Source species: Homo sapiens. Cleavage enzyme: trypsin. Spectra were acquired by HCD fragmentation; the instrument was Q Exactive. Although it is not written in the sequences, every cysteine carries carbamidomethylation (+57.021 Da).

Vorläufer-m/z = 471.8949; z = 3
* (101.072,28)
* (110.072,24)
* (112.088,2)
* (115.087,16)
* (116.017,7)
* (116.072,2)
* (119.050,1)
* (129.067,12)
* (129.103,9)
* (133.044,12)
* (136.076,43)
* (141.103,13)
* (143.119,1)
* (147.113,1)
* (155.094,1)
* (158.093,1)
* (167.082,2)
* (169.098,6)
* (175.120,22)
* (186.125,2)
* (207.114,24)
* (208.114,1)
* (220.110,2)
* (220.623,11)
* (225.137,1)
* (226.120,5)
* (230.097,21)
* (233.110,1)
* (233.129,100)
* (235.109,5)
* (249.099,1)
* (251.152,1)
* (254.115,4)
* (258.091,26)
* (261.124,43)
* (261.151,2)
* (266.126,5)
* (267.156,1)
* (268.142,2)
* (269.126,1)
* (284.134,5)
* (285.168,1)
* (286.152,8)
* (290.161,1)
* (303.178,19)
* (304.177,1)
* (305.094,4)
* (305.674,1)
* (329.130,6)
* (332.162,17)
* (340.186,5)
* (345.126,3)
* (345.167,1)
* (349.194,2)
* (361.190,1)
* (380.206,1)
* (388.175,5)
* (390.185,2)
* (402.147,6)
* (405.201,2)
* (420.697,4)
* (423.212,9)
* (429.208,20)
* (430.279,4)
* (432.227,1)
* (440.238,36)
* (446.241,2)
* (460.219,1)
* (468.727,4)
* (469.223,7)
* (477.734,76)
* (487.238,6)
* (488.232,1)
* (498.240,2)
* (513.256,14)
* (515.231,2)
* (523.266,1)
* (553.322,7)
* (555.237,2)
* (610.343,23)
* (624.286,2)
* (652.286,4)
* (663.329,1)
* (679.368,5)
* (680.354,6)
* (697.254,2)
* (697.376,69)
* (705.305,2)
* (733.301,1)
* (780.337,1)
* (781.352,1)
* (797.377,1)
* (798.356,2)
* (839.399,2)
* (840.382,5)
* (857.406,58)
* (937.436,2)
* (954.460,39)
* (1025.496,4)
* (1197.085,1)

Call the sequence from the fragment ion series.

Taking the precursor at m/z 471.8949 with its charge of 3+, we get a neutral mass of 1412.663 Da.

The y series goes from the C-terminus, and its starting value is water plus a proton (19.018):
y1 175.120: +156.102 = R
y2 303.178: +128.058 = Q
y3 440.238: +137.060 = H
y4 553.322: +113.084 = L/I
y5 610.343: +57.021 = G
y6 697.376: +87.033 = S
y7 857.406: +160.030 = C(+57.02)
y8 954.460: +97.054 = P
y9 1025.496: +71.036 = A
Remainder from the last y ion to MH+: 388.17 = a gap, not read here

b series, reading in from the N-terminus, initial value a proton (1.007):
b ion 129.067: +128.060 = a mass that would fit Q, or A + G
b ion 226.120: +97.053 = P
b ion 460.219: +234.099 = a mass that would fit A + Y, or F + S, or H + P

The complement of y 1025.496 lies 163.06 from b 226.120: Y

Together the steps give <128.060>PYAPCSGLHQR, with each open stretch written as its mass. L = Leu or Ile.

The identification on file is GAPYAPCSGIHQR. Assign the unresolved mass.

GA accounts for the 128.060 gap (calc. 128.059).
Total: 1412.662 Da calculated, 1412.663 Da from the precursor.

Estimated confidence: firm
Assignments:
ion	m/z
internal PY-CO	233.129
y8++	477.734
y6	697.376
y7	857.406
immonium Y	136.076
internal PY	261.124
y8	954.460
y3	440.238
a2	101.072
internal PC	258.091
internal YA-CO	207.114
immonium H	110.072
y5	610.343
y1	175.120
internal PC-CO	230.097
y7++	429.208
y2	303.178
internal APY	332.162
y9++	513.256
internal AP-CO	141.103
b2	129.067
immonium C(cam)	133.044
y3++	220.623
y3-NH3	423.212
y2-NH3	286.152
y8-NH3++	469.223
y4	553.322
internal AP	169.098
internal PCSG	402.147
internal APC	329.130
y6-NH3	680.354
internal YA	235.109
b3	226.120
internal HQ	266.126
y6-H2O++	340.186
y7-NH3	840.382
y6-H2O	679.368
y9	1025.496
internal CSG	305.094
y7-NH3++	420.697
internal PCSGIH	652.286
y8-H2O++	468.727
internal PCS	345.126
y6++	349.194
y8-NH3	937.436
immonium R-NH3	112.088
internal PCSGI	515.231
y7-H2O	839.399
y5++	305.674
y2-H2O	285.168
b5	460.219
y1-NH3	158.093
a5	432.227
internal YA-CO 13C	208.114
internal IH	251.152